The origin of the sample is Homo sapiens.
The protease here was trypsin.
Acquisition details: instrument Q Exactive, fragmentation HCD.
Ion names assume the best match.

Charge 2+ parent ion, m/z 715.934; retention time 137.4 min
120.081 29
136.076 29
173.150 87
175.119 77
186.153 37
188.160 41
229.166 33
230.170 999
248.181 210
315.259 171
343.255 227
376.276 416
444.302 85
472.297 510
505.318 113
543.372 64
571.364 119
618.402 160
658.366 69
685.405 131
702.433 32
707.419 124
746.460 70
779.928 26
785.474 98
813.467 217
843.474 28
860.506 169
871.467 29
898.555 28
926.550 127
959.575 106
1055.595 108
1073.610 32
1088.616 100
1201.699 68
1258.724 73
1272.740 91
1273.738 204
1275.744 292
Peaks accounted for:
376.276 → y1
505.318 → y2
618.402 → y3
746.460 → y4
860.506 → y5
959.575 → y6
1088.616 → y7
343.255 → b1
472.297 → b2
571.364 → b3
685.405 → b4
813.467 → b5
926.550 → b6
1055.595 → b7
843.474 → y5-17
315.259 → a1
444.302 → a2
543.372 → a3
785.474 → a5
898.555 → a6
707.419 → precursor-17^2
230.170 → cleaved tag
Top candidate: (tmt)-LEVNQLEK(tmt), high
Modifications: a TMT 6/10/11-plex tag on the N-terminus and a TMT 6/10/11-plex tag on K8; Chemical formula: C58[13C]8H113N13[15N]2O19; Share of listed intensity explained: 74%; From protein: Lumican (LUM, P51884); Position in protein: 281-288; Taxon: Homo sapiens